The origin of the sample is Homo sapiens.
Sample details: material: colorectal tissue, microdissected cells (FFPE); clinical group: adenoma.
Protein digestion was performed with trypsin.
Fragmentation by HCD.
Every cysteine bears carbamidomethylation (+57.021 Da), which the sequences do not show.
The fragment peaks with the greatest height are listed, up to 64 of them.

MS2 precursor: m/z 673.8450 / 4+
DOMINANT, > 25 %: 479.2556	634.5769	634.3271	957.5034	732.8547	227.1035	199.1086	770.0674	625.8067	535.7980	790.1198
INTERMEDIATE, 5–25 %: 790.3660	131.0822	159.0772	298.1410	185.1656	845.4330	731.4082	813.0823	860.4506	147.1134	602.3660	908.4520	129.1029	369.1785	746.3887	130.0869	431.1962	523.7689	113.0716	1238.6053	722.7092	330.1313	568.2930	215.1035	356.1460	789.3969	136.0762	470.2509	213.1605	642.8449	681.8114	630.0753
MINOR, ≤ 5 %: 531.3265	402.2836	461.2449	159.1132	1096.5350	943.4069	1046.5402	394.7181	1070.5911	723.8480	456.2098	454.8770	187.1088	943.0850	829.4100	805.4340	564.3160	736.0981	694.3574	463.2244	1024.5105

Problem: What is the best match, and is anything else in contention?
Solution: ASPEAASTPRDPIDVDLPEEAERVK (0.99)

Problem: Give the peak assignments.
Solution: 129.1029 y1-H2O, 130.0869 y1-NH3, 131.0822 a2, 147.1134 y1, 159.0772 b2, 187.1088 int(DV-CO), 199.1086 int(TP), 215.1035 int(DV), 227.1035 int(PE), 298.1410 int(PEA), 330.1313 int(DVD), 356.1460 int(PEE), 369.1785 int(PEAA), 402.2836 y3, 456.2098 b5, 470.2509 y8-H2O^2+, 479.2556 y8^2+, 531.3265 y4, 535.7980 y9^2+, 602.3660 y5, 634.3271 y11-NH3^2+, 642.8449 y11^2+, 694.3574 int(PRDPID), 722.7092 y19^3+, 731.4082 y6, 746.3887 y20^3+, 770.0674 y21^3+, 805.4340 y14^2+, 813.0823 y22^3+, 845.4330 y23^3+, 860.4506 y7, 908.4520 b18-NH3^2+, 957.5034 y8, 1070.5911 y9